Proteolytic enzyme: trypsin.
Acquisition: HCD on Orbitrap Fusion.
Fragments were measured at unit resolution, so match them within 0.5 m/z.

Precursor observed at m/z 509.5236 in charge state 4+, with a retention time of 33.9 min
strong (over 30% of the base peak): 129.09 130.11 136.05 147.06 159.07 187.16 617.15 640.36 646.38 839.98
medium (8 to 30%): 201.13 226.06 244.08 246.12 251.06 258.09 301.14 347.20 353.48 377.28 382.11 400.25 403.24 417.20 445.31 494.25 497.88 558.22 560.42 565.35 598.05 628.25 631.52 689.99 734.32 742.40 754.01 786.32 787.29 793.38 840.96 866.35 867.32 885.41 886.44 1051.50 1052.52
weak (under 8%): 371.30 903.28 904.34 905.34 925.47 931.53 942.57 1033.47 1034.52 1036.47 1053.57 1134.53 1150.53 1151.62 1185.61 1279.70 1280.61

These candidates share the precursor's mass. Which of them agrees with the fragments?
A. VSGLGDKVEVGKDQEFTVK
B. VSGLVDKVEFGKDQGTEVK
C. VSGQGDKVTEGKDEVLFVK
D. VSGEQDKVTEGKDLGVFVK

Selected: A, VSGLGDKVEVGKDQEFTVK.

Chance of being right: 99%
Peaks accounted for: 646.38 [y(18)(3+)]; 129.09 [y(1)-H2O]; 617.15 [y(17)(3+)]; 147.06 [y(1)]; 839.98 [y(15)(2+)]; 159.07 [a(2)]; 187.16 [b(2)]; 640.36 [y(11)(2+)]; 560.42 [y(15)(3+)]; 866.35 [y(7)]; 631.52 [y(11)-H2O(2+)]; 226.06 [b(3)-H2O]; 689.99 [y(12)(2+)]; 867.32 [y(7)+i]; 754.01 [y(13)(2+)]; 347.20 [y(3)]; 246.12 [y(2)]; 734.32 [y(6)-NH3]; 494.25 [y(4)]; 244.08 [b(3)]; 1051.50 [y(9)]; 885.41 [b(9)]; 497.88 [y(8)(2+)]; 1052.52 [y(9)+i]; 1151.62 [b(12)-H2O]; 925.47 [y(17)(2+)]; 1150.53 [y(10)]; 1279.70 [y(11)]; 1034.52 [y(9)-NH3]; 1280.61 [y(11)+i]; 1033.47 [y(9)-H2O]